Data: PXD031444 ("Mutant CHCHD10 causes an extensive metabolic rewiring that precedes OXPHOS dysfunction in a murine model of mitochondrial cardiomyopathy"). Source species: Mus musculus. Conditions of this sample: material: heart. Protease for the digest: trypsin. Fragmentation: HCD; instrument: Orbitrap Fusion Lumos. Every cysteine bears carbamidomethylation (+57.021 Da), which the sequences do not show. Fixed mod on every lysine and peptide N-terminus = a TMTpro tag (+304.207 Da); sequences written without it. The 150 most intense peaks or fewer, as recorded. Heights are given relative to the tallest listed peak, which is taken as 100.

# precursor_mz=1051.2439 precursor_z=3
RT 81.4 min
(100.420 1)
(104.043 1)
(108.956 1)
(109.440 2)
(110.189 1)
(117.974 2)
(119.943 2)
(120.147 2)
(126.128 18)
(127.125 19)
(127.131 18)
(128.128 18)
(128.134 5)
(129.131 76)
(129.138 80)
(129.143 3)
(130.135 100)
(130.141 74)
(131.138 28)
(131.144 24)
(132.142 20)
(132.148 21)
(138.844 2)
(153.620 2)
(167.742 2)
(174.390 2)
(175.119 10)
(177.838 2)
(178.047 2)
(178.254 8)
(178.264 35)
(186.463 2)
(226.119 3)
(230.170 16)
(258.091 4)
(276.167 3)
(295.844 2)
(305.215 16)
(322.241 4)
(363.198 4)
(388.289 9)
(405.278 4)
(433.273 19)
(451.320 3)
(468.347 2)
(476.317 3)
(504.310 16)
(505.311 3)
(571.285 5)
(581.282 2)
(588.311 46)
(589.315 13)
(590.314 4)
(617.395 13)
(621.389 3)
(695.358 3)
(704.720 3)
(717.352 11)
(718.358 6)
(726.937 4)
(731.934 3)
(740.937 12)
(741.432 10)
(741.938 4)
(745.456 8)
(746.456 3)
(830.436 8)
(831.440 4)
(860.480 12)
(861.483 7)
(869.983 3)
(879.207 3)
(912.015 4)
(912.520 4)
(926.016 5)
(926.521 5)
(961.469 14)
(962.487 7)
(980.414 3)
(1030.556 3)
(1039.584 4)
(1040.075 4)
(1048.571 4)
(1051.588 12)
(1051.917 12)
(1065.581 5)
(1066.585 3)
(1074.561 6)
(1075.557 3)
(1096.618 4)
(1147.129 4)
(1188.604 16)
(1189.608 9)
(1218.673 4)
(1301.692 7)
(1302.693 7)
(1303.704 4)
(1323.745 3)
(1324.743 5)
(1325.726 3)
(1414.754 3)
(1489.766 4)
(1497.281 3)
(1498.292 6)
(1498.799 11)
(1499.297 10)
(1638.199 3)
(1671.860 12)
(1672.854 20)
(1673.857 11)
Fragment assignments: 175.119: y1 +R, 276.167: y2 +T, 363.198: y3 +S, 588.311: y5 +PQ, 717.352: y6 +E, 830.436: y7 +I, 961.469: y8 +M, 1074.561: y9 +I, 1188.604: y10 +N, 1301.692: y11 +L, 1671.860: y14 +PCL, 433.273: b1 +Q, 504.310: b2 +A, 617.395: b3 +L, 745.456: b4 +Q, 860.480: b5 +D, 1048.571: b7 +TS, 740.937: b8++ +K, 926.016: b11++ +PCL, 1039.584: b13++ +LN, 571.285: y5-NH3, 1030.556: b7-H2O, 731.934: b8-H2O++, 405.278: a1, 476.317: a2, 226.119: int. PQ, 258.091: int. PC, 621.389: int. TSK, 305.215: intact tag, 126.128: reporter ion, 127.125: reporter ion, 127.131: reporter ion, 128.128: reporter ion, 128.134: reporter ion, 129.131: reporter ion, 129.138: reporter ion, 129.143: reporter ion, 130.135: reporter ion, 130.141: reporter ion, 131.138: reporter ion, 131.144: reporter ion, 132.142: reporter ion, 132.148: reporter ion, 505.311: b2 M+1, 589.315: y5 M+1, 590.314: y5 M+2, 718.358: y6 M+1, 741.432: b8++ M+1, 741.938: b8++ M+2, 746.456: b4 M+1, 831.440: y7 M+1, 861.483: b5 M+1, 926.521: b11++ M+1, 1075.557: y9 M+1, 1189.608: y10 M+1, 1302.693: y11 M+1, 1303.704: y11 M+2, 1672.854: y14 M+1, 1673.857: y14 M+2
Assignment: QALQDTSKPCLLNIMIEPQSTR
Assignment confidence: 99%
Modifications: only the fixed ones
Elemental formula: C123[13C]14H233N33[15N]4O42S2
Monoisotopic mass: 3150.7026 Da
Error: +2.3 ppm
Explained intensity: 79%
Bonds covered: 17 of 21
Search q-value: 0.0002
Taxon: Mus musculus
Measured neutral mass: 3150.710 Da